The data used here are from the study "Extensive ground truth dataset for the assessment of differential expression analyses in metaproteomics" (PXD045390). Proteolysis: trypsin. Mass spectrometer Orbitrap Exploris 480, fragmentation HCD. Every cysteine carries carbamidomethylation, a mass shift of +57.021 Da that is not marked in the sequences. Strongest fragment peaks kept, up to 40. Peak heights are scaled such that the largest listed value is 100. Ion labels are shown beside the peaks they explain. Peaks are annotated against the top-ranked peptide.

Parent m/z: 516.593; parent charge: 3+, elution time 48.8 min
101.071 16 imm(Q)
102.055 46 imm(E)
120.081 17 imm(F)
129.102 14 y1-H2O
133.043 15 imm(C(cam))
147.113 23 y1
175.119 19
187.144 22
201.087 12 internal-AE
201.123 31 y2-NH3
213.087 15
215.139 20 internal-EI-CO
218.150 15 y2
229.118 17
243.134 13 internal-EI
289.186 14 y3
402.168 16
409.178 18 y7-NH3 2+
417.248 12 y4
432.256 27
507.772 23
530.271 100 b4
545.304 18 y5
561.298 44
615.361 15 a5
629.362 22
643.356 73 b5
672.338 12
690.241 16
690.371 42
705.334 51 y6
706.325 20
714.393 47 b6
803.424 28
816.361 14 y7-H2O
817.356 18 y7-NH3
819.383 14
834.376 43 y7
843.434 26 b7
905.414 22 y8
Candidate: RPFEIAECQQAAK
Estimated confidence: 99%
Could also be: none
Calculated mass: 1546.7562 Da | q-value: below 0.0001 | Residues whose order the peaks leave open: R1-E4